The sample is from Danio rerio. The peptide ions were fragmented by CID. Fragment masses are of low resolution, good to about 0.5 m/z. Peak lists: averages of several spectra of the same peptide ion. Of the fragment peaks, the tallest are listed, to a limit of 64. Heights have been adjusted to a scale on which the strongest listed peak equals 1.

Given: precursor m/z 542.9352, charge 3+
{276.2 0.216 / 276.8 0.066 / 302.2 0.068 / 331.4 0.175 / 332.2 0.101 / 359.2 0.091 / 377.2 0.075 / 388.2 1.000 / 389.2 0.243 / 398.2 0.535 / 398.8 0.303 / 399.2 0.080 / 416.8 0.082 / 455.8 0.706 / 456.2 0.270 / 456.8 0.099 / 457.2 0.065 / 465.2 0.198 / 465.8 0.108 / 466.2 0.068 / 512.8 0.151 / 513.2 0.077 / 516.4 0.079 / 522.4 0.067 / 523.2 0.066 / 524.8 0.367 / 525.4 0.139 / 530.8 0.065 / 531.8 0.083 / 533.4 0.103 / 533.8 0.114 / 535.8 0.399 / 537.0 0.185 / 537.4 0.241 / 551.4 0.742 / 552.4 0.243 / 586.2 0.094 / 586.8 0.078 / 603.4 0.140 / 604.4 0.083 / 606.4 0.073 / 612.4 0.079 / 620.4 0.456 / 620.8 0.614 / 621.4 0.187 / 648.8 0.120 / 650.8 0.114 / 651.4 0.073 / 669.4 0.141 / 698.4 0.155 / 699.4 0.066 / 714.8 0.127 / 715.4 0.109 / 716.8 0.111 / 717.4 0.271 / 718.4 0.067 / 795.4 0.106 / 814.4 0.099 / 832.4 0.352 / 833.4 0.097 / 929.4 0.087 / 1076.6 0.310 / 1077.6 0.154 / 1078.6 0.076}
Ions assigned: y3 +GVR 331.4; y4 +G 388.2; y5 +Y 551.4; y5^2 276.2; y6 +F 698.4; y7 +P 795.4; y7^2 398.2; y8^2 +D 455.8; y9^2 +N 512.8; y11^2 +EF 650.8; y12^2 +Q 714.8; b5 603.4; b6 +N 717.4; b7 +D 832.4; b7^2 416.8; b8 +P 929.4; b8^2 465.2; b9 +F 1076.6; b10^2 +Y 620.4; b11^2 +G 648.8; y5-18 533.4; b7-18 814.4; y10^2 or b5-17 586.2; y4 iso1 389.2; y5 iso1 552.4; b6 iso1 718.4; b7 iso1 833.4; b9 iso1 1077.6
Putative peptide: VVQEFNDPFYGGVR
Est. probability: 99%
Mods: none | Molecular formula: C75H107N19O22 | Matched intensity: 59% | Order not fixed by the main ion series: E4-F5, G12-R14